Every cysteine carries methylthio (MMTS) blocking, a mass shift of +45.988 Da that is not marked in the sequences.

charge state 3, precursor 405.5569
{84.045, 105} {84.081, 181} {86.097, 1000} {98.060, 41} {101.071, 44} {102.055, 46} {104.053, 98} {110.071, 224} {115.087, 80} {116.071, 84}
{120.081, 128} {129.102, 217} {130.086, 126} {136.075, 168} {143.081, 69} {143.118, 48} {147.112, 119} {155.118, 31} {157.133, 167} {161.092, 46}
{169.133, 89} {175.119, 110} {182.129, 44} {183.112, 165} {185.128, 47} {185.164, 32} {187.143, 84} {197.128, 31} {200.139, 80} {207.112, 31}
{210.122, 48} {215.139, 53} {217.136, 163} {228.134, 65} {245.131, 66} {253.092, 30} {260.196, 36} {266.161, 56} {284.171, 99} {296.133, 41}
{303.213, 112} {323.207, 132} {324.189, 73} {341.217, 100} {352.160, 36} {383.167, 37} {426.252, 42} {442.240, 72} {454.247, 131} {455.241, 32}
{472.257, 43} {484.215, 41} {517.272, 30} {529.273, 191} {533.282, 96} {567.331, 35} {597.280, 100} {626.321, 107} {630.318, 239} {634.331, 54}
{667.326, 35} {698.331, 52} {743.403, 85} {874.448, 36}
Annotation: 147.112 [y1], 284.171 [y2], 442.240 [y4], 529.273 [y5], 630.318 [y6], 743.403 [y7], 874.448 [y8], 228.134 [b2], 341.217 [b3], 472.257 [b4], 129.102 [y1-H2O], 130.086 [y1-NH3], 266.161 [y2-H2O], 210.122 [b2-H2O], 323.207 [b3-H2O], 324.189 [b3-NH3], 454.247 [b4-H2O], 567.331 [b5-H2O], 101.071 [a1], 200.139 [a2], 187.143 [internal-IT-CO], 197.128 [internal-IT-H2O], 215.139 [internal-IT], 217.136 [internal-LM-CO], 245.131 [internal-LM], 296.133 [internal-SAH], 383.167 [internal-SSAH], 84.045 [immonium Q-NH3], 84.081 [immonium K-NH3], 86.097 [immonium L/I], 104.053 [immonium M], 110.071 [immonium H]
Top candidate: QVLMITSSAHK (prob. 99%)
Modifications: none | Elemental formula: C52H91N15O16S | Monoisotopic mass: 1213.6489 Da | Error: -0.0 ppm | Matched intensity: 65% | Cleavages seen: 8 of 10 | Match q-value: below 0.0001 | Protein match: Diphosphoinositol polyphosphate phosphohydrolase DDP1 (DDP1, Q99321) | Location: 46-56

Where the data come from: The sample is from Saccharomyces cerevisiae. The sample was digested using trypsin. Mass spectrometer: Q Exactive.